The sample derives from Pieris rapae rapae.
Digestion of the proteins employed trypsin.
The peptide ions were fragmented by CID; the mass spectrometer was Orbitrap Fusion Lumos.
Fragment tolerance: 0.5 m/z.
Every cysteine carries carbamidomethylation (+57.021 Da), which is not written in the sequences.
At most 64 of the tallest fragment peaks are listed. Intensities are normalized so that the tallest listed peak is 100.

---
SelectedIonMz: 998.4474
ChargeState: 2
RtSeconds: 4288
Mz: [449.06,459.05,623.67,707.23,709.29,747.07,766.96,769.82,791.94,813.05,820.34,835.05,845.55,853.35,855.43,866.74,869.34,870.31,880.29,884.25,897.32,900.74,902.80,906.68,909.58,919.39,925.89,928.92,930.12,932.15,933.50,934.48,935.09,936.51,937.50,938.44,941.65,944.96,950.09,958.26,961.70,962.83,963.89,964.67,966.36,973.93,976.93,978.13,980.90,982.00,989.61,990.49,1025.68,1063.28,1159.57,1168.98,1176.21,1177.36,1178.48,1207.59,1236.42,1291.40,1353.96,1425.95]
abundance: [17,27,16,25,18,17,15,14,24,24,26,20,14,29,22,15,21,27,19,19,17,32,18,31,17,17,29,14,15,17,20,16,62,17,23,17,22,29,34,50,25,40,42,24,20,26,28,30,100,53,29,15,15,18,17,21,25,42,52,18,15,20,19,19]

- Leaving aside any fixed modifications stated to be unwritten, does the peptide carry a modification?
  Yes: cyclisation to pyroglutamate on the N-terminus.

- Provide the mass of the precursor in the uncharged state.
  1994.880 Da = 2 × (m/z − 1.00728).

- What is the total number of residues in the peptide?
  16 residues in total.

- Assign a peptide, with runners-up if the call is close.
  1) [Gln->pyro-Glu]-QFISCSINKDIEENCR	0.99

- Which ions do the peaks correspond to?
  449.06 y3; 707.23 y5; 820.34 y6; 935.09 y7; 1063.28 y8; 1177.36 y9; 869.34 y14^2+; 459.05 b4; 1176.21 b10; 989.61 parent-H2O^2+